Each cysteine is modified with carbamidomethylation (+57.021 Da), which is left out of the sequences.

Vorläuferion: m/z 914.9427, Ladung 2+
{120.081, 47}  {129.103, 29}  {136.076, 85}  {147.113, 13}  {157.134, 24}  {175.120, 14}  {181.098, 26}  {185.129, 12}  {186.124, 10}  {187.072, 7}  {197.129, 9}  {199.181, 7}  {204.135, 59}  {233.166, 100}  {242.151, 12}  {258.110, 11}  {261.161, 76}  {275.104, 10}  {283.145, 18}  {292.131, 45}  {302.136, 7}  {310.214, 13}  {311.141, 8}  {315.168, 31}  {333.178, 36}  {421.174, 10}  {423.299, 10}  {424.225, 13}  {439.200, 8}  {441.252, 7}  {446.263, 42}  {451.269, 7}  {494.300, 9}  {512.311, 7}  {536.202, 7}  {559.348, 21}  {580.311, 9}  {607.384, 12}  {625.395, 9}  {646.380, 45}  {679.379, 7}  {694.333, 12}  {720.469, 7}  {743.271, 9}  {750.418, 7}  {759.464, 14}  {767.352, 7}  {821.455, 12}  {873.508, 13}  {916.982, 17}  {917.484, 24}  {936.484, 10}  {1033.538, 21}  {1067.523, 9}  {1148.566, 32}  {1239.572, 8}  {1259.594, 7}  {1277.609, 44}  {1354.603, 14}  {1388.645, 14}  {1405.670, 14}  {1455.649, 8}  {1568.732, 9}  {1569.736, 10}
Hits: no confident match
Precursor neutral mass: 1827.871 Da

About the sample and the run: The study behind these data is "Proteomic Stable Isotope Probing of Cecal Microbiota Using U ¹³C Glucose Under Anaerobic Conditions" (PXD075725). Recorded for this sample: organism: mouse cecal microbiota; treatment: 100% U-13C glucose labelling; medium: deoxygenated M9 medium with 0.3 g/L sodium thioglycolate; setting: anaerobic incubation. The protease used was trypsin. The measurements used Orbitrap Fusion Lumos as the mass spectrometer and HCD for fragmentation.